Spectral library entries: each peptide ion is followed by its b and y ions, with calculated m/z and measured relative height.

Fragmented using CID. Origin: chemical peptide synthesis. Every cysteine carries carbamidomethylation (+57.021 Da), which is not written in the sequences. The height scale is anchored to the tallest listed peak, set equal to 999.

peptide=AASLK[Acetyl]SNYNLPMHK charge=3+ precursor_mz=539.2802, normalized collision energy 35
230.1135 <20> b_3
343.1976 <10> b_4
439.2243 <10> b_8++
451.7313 <20> y_7++
496.2458 <20> b_9++
508.7527 <40> y_8++
512.2650 <120> y_4
513.3031 <120> b_5
552.2687 <160> y_9++
552.7878 <130> b_10++
625.3490 <20> y_5
637.3215 <380> y_10++
693.8635 <210> y_11++
735.3639 <20> b_13++
737.3796 <999> y_12++
739.3920 <30> y_6
772.8981 <40> y_13++
991.4843 <10> b_9

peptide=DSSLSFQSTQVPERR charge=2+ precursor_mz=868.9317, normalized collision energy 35
331.2201 <30> y_2
557.3154 <30> y_4
624.3282 <20> y_10++
667.8442 <20> y_11++
724.3862 <20> y_12++
767.9023 <30> y_13++
811.4183 <999> y_14++
852.3734 <10> b_8
1180.5481 <20> b_11
1562.7445 <20> b_14

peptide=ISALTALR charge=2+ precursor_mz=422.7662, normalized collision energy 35
175.1190 <40> y_1
201.1234 <350> b_2
272.1605 <130> b_3
288.2030 <60> y_2
322.7081 <20> y_6++
359.2401 <230> y_3
366.2242 <20> y_7++
385.2445 <230> b_4
460.2878 <679> y_4
486.2922 <50> b_5
557.3293 <30> b_6
573.3719 <320> y_5
644.4090 <999> y_6
670.4134 <30> b_7
731.4410 <320> y_7

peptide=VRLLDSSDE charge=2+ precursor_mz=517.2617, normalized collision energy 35
148.0604 <50> y_1
241.6761 <10> b_4++
256.1768 <140> b_2
263.0874 <340> y_2
342.7056 <180> b_6++
350.1194 <130> y_3
369.2609 <70> b_3
386.2216 <40> b_7++
437.1514 <270> y_4
443.7351 <539> b_8++
467.7274 <150> y_8++
482.3449 <679> b_4
552.1784 <290> y_5
597.3719 <539> b_5
665.2625 <60> y_6
684.4039 <310> b_6
771.4359 <609> b_7
778.3465 <240> y_7
886.4629 <999> b_8

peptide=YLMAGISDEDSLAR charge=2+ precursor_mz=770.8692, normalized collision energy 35
246.1561 <10> y_2
277.1547 <110> b_2
359.2401 <10> y_3
408.1952 <160> b_3
446.2722 <50> y_4
479.2323 <80> b_4
536.2537 <90> b_5
561.2991 <70> y_5
567.2753 <40> y_11++
632.7955 <260> y_12++
649.3378 <340> b_6
689.3376 <50> y_13++
690.3417 <70> y_6
736.3698 <60> b_7
805.3687 <230> y_7
851.3968 <40> b_8
892.4007 <999> y_8
980.4393 <30> b_9
1005.4847 <170> y_9
1062.5062 <519> y_10
1095.4663 <40> b_10
1133.5433 <360> y_11
1182.4983 <30> b_11
1264.5837 <200> y_12
1295.5824 <30> b_12
1366.6195 <30> b_13

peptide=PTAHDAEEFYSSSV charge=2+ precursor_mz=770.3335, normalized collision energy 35
292.1503 <50> y_3
361.6588 <60> b_7++
379.1823 <120> y_4
407.2037 <60> b_4
426.1801 <30> b_8++
499.7143 <110> b_9++
522.2307 <80> b_5
542.2457 <230> y_5
581.2460 <230> b_10++
593.2678 <90> b_6
624.7620 <380> b_11++
635.7648 <100> y_11++
668.2780 <200> b_12++
671.2833 <90> y_12++
689.3141 <390> y_6
711.7941 <440> b_13++
721.8071 <80> y_13++
722.3104 <340> b_7
818.3567 <110> y_7
851.3530 <420> b_8
947.3993 <40> y_8
998.4214 <799> b_9
1018.4364 <40> y_9
1133.4634 <20> y_10
1161.4847 <999> b_10
1248.5167 <290> b_11
1270.5222 <10> y_11
1335.5488 <120> b_12
1341.5593 <20> y_12

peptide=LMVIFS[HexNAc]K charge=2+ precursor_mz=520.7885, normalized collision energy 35
245.1318 <539> b_2
344.2002 <170> b_3
349.1920 <20> y_4++
398.7262 <30> y_5++
437.2242 <60> y_2
457.2843 <310> b_4
464.2464 <150> y_6++
584.2926 <420> y_3
604.3527 <40> b_5
697.3767 <390> y_4
796.4451 <999> y_5
894.4641 <40> b_6
927.4856 <20> y_6

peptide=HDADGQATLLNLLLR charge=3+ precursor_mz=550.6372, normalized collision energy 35
175.1190 <70> y_1
253.0931 <10> b_2
288.2030 <490> y_2
348.1408 <50> b_7++
371.2527 <40> y_6++
398.6646 <140> b_8++
401.2871 <220> y_3
427.7947 <50> y_7++
439.1572 <10> b_4
455.2067 <210> b_9++
478.3186 <50> y_8++
496.1786 <10> b_5
511.7487 <430> b_10++
514.3712 <150> y_4
568.7702 <80> b_11++
624.2372 <70> b_6
625.3122 <380> b_12++
628.4141 <390> y_5
681.8542 <999> b_13++
695.2744 <80> b_7
738.3963 <509> b_14++
741.4981 <559> y_6
796.3220 <80> b_8
854.5822 <70> y_7
909.4061 <110> b_9
955.6299 <30> y_8